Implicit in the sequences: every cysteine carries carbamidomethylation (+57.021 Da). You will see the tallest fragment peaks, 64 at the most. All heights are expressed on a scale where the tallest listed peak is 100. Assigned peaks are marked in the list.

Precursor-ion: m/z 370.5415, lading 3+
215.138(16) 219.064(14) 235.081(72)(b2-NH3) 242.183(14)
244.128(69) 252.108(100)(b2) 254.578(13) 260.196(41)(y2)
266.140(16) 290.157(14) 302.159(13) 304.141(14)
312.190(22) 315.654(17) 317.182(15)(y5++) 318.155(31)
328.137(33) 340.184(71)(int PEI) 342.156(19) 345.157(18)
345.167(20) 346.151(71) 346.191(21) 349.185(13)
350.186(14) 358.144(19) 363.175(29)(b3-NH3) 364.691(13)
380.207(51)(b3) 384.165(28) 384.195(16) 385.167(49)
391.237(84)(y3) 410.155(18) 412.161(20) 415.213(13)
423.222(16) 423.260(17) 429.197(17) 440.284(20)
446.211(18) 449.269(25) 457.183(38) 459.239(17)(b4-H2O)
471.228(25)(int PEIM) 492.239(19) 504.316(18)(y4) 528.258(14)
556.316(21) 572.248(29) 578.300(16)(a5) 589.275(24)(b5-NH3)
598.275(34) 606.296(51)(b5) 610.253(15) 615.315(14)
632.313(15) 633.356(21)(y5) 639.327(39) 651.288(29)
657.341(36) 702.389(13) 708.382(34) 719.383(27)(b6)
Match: NHKPEIMLK
Estimated confidence: 0.99
Monoisotopic mass: 1108.6063 Da; Matched intensity: 37%; Backbone bonds with an ion: 6 of 8; Protein: Aspartate--tRNA(Asp/Asn) ligase (aspS, Q9A734); Residues: 510-518; Residues whose order the peaks leave open: N1-H2, L8-K9

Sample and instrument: Species sampled: Caulobacter vibrioides NA1000. Recorded for this sample: strain: NA1000; material: whole cells. Enzymatic digestion was performed using trypsin. Instrument for these spectra: timsTOF Pro.